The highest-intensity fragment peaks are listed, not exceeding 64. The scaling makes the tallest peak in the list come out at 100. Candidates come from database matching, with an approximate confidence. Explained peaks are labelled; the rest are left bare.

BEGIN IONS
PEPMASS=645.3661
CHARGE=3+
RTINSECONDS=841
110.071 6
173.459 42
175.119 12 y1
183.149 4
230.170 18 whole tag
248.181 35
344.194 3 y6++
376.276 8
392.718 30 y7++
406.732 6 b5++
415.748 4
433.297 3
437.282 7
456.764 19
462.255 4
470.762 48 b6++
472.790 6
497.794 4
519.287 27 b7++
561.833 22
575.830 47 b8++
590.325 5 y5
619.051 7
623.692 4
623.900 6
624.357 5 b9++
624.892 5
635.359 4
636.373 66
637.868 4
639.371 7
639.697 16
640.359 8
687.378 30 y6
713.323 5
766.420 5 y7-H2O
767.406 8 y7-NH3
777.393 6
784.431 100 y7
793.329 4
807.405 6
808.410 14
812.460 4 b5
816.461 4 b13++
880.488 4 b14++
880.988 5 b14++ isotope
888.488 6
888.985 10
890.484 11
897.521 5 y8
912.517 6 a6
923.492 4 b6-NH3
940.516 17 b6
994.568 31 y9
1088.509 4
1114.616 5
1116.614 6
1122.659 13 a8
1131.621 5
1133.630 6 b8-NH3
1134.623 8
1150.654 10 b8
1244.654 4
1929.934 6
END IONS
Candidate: [TMT6plex]-RPNQSQPLPPSSLQR
Conf.: 98%
Not ruled out: none close
Modified residues: a TMT 6/10/11-plex tag on the N-terminus | Matched intensity: 54% | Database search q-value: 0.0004 | From protein: Nicastrin (NCSTN, Q92542) | Neutral mass: 1933.076 Da | Residues the ladder does not order: R1-S5, S11-L13

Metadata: The biological source of the sample is Homo sapiens. Digestion enzyme: trypsin. Mass spectrometer Orbitrap Fusion, fragmentation HCD.